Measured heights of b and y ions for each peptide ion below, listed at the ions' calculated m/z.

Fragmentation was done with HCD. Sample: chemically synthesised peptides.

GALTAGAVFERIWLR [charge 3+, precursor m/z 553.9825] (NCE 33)
129.07 40 b2
175.12 80 y1
242.15 110 b3
343.20 50 b4
372.24 30 y5²⁺
414.23 10 b5
474.28 10 y3
510.29 30 y7²⁺
559.83 40 y8²⁺
587.37 20 y4
595.35 50 y9²⁺
623.86 589 y10²⁺
659.37 789 y11²⁺
709.90 999 y12²⁺
766.44 170 y13²⁺

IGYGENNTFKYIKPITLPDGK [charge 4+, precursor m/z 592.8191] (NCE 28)
147.11 50 y1
171.11 230 b2
204.13 260 y2
319.16 40 y3
334.18 30 b3
416.21 270 y4
420.74 250 y8²⁺
484.79 70 y9²⁺
529.30 40 y5
541.33 10 y10²⁺
617.01 60 y16³⁺
622.87 20 y11²⁺
630.35 140 y6
644.30 20 b11²⁺
660.03 50 y17³⁺
679.03 490 y18³⁺
722.38 10 b19³⁺
733.39 480 y19³⁺
741.39 40 b20³⁺
743.43 40 y7
752.40 999 y20³⁺
760.45 40 y13²⁺
810.97 40 y14²⁺
840.48 400 y8
867.99 20 y15²⁺
920.49 30 b16²⁺
925.01 90 y16²⁺
968.58 40 y9
989.54 30 y17²⁺
1018.05 140 y18²⁺
1287.60 80 b11

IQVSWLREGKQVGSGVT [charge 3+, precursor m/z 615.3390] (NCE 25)
120.07 190 y1
219.13 20 y2
242.15 539 b2
341.22 90 b3
420.21 10 y5
428.25 10 b4
559.30 10 y11²⁺
614.33 10 b5
663.37 10 b11²⁺
708.88 40 y13²⁺
712.90 10 b12²⁺
752.40 310 y14²⁺
801.93 999 y15²⁺
813.44 100 b15²⁺
862.98 120 b16²⁺
865.96 200 y16²⁺

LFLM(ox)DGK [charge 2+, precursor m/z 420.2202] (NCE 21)
147.11 10 y1
204.13 70 y2
261.16 310 b2
290.14 20 y5²⁺
319.16 30 y3
363.68 70 y6²⁺
374.24 20 b3
466.20 100 y4
579.28 999 y5
636.31 40 b5
726.35 390 y6

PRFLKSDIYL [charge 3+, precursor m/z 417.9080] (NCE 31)
132.10 889 y1
254.16 260 b2
295.17 130 y2
321.71 80 b5²⁺
365.22 100 b6²⁺
401.23 120 b3
422.74 999 b7²⁺
426.25 40 y7²⁺
479.28 290 b8²⁺
514.31 529 b4
642.41 370 b5
729.44 100 b6
844.47 719 b7

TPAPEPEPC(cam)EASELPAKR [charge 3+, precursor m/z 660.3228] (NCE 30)
175.12 170 y1
199.11 589 b2
236.16 140 y4²⁺
270.14 529 b3
292.70 180 y5²⁺
357.22 20 y6²⁺
367.20 20 b4
374.25 30 y3
400.73 150 y7²⁺
436.25 150 y8²⁺
471.30 889 y4
496.24 260 b5
500.77 30 y9²⁺
580.79 20 y10²⁺
584.39 320 y5
629.32 789 y11²⁺
713.43 260 y6
722.34 799 b7
742.36 999 y13²⁺
800.46 579 y7
806.89 90 y14²⁺
819.39 30 b8
855.41 849 y15²⁺
871.50 390 y8
890.93 330 y16²⁺
979.42 160 b9
1000.54 200 y9
1108.46 150 b10
1160.57 70 y10
1179.50 30 b11
1257.63 190 y11
1395.57 60 b13
1483.72 30 y13

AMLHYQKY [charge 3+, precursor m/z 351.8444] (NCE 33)
182.08 749 y1
203.08 70 b2
310.18 999 y2
316.17 20 b3
369.68 869 y5²⁺
426.22 180 y6²⁺
438.23 270 y3
491.74 40 y7²⁺
601.30 390 y4
738.36 320 y5
851.44 40 y6

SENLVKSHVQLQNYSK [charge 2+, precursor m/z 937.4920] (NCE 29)
234.14 285 y2
331.12 714 b3
397.21 285 y3
444.21 571 b4
543.28 428 b5
639.31 285 y5
666.36 428 y11²⁺
682.37 285 b12²⁺
715.89 428 y12²⁺
739.39 285 b13²⁺
752.39 285 y6
820.92 285 b14²⁺
829.45 143 y14²⁺
880.45 428 y7
895.46 143 b8
979.52 285 y8
994.53 285 b9
1116.58 571 y9
1122.59 285 b10
1203.61 999 y10
1331.71 856 y11
1363.73 285 b12
1477.78 285 b13